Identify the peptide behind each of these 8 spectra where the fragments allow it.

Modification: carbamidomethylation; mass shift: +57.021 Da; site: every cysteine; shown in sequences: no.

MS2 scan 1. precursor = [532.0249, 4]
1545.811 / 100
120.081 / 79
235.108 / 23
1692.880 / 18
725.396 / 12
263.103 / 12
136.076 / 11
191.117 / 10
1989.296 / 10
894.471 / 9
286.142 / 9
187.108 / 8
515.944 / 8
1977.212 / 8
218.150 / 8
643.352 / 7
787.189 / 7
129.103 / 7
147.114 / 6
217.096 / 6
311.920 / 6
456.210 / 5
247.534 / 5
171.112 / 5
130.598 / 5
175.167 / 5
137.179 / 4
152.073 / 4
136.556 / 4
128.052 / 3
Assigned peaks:
120.08,imm. F
129.10,y1-H2O
136.08,imm. Y
147.11,y1
171.11,internal VA
218.15,y2
235.11,a2
263.10,b2
286.14,internal DVA
515.94,y14+++
643.35,y12++
1545.81,y14
1692.88,y15
Likeliest peptide: FDVAFPYGDKHEAFVALAK
How sure: strong

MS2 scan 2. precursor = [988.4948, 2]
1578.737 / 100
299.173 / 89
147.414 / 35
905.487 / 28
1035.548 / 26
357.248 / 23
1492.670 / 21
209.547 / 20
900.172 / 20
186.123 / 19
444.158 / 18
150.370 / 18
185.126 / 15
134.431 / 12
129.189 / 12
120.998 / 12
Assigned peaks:
185.13,b2
299.17,b3
905.49,y8
1578.74,y14
Likeliest peptide: LANVSDNDLESTTEQVIK
How sure: weak

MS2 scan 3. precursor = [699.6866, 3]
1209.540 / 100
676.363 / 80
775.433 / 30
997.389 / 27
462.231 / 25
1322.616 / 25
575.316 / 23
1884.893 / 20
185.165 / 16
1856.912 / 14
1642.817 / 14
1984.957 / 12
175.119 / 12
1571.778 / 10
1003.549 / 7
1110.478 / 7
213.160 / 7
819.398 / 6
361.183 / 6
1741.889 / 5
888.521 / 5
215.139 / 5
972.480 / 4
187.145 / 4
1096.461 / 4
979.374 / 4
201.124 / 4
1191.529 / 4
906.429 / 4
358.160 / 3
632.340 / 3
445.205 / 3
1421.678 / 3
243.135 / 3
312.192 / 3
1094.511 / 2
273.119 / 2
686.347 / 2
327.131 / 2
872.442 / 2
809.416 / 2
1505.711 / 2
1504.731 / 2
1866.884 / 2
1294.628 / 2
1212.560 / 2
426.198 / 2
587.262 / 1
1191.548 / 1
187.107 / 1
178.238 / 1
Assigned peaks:
175.12,y1
185.17,a2
187.15,internal TI-CO
201.12,internal VT
213.16,b2
215.14,internal TI
273.12,y2-NH3
361.18,y3
445.21,y4-NH3
462.23,y4
575.32,y5
676.36,y6
775.43,y7
809.42,b15-H2O++
819.40,b7
888.52,y8
906.43,b8
1003.55,y9
1094.51,b10
1191.53,b11-H2O
1209.54,b11
1294.63,a12
1322.62,b12
1504.73,b14-H2O
1505.71,b14-NH3
1866.88,y17-H2O
1884.89,y17
Likeliest peptide: LVGDRYDSSTDLVTITADR
How sure: very strong

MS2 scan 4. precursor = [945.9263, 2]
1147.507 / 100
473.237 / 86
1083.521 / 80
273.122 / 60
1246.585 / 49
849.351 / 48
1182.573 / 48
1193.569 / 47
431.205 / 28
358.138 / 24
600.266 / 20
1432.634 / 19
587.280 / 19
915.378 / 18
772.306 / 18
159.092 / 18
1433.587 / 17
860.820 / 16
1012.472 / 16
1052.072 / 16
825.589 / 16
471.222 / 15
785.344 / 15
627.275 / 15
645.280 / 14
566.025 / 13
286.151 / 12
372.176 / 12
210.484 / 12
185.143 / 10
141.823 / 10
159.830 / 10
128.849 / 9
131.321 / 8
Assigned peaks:
159.09,imm. W
273.12,b3
473.24,y4
587.28,y5
627.28,b5-H2O
645.28,b5
785.34,y7-CH4SO
849.35,y7
1012.47,y9-CH4SO
1147.51,y10
1182.57,y11-CH4SO
1246.59,y11
1432.63,y12
Likeliest peptide: SANWWVANIDM(ox)NPNDK
How sure: strong

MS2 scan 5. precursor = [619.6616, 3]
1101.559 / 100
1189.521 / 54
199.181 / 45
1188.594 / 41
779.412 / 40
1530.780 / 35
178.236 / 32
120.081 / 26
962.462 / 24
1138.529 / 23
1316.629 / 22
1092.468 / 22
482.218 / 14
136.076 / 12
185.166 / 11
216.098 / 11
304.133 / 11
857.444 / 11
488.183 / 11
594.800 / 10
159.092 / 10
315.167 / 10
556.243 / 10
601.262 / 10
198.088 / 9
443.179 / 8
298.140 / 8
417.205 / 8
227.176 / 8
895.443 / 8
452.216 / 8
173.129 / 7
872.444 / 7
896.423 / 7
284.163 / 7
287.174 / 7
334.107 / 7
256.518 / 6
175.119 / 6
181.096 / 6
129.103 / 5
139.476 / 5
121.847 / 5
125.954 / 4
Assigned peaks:
120.08,imm. F
175.12,y1
198.09,internal GSA-H2O
199.18,a2
216.10,internal GSA
227.18,b2
315.17,internal VQS
594.80,y11++
857.44,y8
872.44,y17++
1101.56,y10
1188.59,y11
Likeliest peptide: LLGSAVQSPFVNHAGFGR
How sure: strong

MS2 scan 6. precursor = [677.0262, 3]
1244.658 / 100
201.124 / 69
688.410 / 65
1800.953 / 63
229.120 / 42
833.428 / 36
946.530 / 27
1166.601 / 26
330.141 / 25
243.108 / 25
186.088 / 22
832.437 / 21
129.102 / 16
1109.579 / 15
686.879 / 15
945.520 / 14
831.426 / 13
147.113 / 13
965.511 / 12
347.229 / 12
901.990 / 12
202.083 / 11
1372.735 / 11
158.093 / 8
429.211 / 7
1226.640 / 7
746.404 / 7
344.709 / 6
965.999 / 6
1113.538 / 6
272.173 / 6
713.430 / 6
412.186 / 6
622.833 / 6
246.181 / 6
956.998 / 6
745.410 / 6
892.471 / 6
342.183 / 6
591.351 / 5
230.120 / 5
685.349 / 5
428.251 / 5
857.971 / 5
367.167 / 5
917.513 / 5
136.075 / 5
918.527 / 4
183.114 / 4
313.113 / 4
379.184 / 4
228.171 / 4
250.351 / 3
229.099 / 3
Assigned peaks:
129.10,y1-H2O
147.11,y1
201.12,a2
202.08,internal SN
228.17,y2-H2O
229.10,internal PM
229.12,b2
230.12,b2 isotope
243.11,internal NQ
246.18,y2
330.14,internal SNQ
342.18,internal PML
344.71,y6++
347.23,y3
412.19,b4-H2O
429.21,internal SNQV
591.35,y5
622.83,y11++
686.88,y12++
688.41,y6
892.47,y16-NH3++
917.51,y8
957.00,y17-NH3++
965.51,y17++
1226.64,y11-H2O
1244.66,y11
1372.74,y12
1800.95,y16
Likeliest peptide: VESNQVKPTEQTPMLTVK
How sure: very strong

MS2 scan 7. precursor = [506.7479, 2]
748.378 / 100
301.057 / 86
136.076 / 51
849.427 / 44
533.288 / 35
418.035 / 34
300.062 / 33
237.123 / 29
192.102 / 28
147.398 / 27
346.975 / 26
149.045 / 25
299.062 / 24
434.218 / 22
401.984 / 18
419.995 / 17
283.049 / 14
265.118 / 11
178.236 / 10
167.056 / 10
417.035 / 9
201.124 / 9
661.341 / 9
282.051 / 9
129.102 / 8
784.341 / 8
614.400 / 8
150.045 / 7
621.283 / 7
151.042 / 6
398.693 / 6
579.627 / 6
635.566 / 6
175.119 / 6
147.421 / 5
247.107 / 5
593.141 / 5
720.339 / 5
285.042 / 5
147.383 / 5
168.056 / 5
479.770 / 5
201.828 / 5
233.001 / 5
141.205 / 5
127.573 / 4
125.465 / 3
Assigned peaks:
136.08,imm. Y
175.12,y1
237.12,a2
247.11,b2-H2O
265.12,b2
434.22,y3
533.29,y4
661.34,y5
748.38,y6
849.43,y7
Likeliest peptide: YTSQVVCR
How sure: very strong

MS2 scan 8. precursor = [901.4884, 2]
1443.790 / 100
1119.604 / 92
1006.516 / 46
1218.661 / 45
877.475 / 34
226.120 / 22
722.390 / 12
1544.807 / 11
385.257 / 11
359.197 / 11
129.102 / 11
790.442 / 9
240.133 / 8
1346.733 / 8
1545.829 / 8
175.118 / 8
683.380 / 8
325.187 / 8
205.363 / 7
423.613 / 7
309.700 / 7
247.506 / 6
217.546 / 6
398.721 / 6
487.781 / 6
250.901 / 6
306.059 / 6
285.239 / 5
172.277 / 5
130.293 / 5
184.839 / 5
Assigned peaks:
175.12,y1
226.12,internal PQ
240.13,b2-H2O
325.19,internal PQV
359.20,b3
385.26,y3
683.38,b6
722.39,y12++
790.44,y6
877.48,y7
1006.52,y8
1119.60,y9
1218.66,y10
1346.73,y11
1443.79,y12
1544.81,y13
Likeliest peptide: KETPQVIESIYEPLR
How sure: very strong

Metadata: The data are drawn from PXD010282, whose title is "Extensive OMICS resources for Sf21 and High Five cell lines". The study covers Spodoptera frugiperda and Trichoplusia ni. Digestion: trypsin. Note that fragments of known charge are reported as if singly charged.